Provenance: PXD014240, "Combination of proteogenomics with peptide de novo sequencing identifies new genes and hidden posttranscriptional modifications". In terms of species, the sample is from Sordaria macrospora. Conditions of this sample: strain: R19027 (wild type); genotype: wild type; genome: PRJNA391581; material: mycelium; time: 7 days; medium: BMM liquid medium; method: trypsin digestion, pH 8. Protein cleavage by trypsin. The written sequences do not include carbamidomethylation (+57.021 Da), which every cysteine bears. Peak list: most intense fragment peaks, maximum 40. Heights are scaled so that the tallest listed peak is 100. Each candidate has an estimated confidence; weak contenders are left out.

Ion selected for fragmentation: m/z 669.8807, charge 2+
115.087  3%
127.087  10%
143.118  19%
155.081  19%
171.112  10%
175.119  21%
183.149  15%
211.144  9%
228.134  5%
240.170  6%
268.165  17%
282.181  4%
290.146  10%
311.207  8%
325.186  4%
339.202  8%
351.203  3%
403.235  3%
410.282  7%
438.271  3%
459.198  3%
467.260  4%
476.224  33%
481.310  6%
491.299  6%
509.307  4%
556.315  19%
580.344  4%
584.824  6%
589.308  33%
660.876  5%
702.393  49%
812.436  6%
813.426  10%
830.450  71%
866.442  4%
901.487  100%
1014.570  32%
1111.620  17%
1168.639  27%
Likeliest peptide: GLGPLAQLIWDR
Conf.: near certain, 99%
Modified residues: none
Calculated mass: 1337.7456 Da
Precursor error: +1.0 ppm
Intensity explained: 93%
Bond coverage: 10 of 11
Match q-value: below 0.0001
Source protein: Citrate synthase (SMACR_05990, A0A8S8ZT26)
Stretches of unproven order: G1-L2
Peak identities: 127.087 (internal GP-CO), 143.118 (a2), 155.081 (internal GP), 171.112 (b2), 175.119 (y1), 183.149 (internal PL-CO), 211.144 (internal PL), 228.134 (b3), 268.165 (internal LGP), 282.181 (internal PLA), 290.146 (y2), 325.186 (b4), 339.202 (internal GPLA), 438.271 (b5), 459.198 (y3-NH3), 476.224 (y3), 481.310 (a6), 491.299 (b6-H2O), 509.307 (b6), 556.315 (y9(2+)), 584.824 (y10(2+)), 589.308 (y4), 660.876 (p-H2O(2+)), 702.393 (y5), 812.436 (y6-H2O), 813.426 (y6-NH3), 830.450 (y6), 901.487 (y7), 1014.570 (y8), 1111.620 (y9), 1168.639 (y10)